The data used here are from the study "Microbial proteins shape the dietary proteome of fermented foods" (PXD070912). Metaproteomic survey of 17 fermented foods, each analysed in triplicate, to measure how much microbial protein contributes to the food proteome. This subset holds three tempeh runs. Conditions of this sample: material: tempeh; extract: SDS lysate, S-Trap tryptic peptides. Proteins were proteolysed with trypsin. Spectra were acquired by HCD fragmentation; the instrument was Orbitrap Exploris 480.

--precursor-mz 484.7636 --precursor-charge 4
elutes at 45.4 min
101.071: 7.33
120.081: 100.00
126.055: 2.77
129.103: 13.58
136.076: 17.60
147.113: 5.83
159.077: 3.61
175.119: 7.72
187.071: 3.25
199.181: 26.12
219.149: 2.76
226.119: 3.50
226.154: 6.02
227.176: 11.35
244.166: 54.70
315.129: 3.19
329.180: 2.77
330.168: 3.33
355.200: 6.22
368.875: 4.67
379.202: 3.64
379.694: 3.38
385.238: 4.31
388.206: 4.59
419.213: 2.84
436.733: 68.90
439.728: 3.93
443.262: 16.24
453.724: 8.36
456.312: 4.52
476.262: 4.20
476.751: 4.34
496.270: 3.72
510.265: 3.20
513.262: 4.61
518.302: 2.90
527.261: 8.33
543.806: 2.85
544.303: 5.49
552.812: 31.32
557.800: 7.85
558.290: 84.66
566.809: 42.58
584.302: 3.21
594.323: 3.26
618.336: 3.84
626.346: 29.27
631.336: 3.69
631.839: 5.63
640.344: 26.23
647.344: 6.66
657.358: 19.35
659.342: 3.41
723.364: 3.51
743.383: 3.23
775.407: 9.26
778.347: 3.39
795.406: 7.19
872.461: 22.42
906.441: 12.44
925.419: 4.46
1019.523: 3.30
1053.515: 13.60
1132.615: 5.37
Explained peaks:
m/z 147.113: y1 +K
m/z 244.166: y2 +P
m/z 443.262: y4 +AQ
m/z 558.290: y5 +D
m/z 657.358: y6 +V
m/z 329.180: y6++
m/z 227.176: b2 +LL
m/z 1132.615: b9
m/z 566.809: b9++
m/z 640.344: b10++ +F
m/z 129.103: y1-H2O
m/z 355.200: y3-NH3
m/z 226.154: b4-H2O++
m/z 557.800: b9-H2O++
m/z 631.336: b10-H2O++
m/z 199.181: a2
m/z 159.077: DA-CO internal
m/z 187.071: DA internal
m/z 226.119: QP internal
m/z 315.129: DAQ internal
m/z 101.071: imm. Q
m/z 120.081: imm. F
m/z 136.076: imm. Y
m/z 631.839: b10-H2O++ isotope
Best hit: LLKNQRESYFVDAQPK
Chance of being right: 90%
Competing matches: none close
PTMs: none
Formula: C87H138N24O26
Monoisotopic mass: 1935.0214 Da
Explained intensity: 59%
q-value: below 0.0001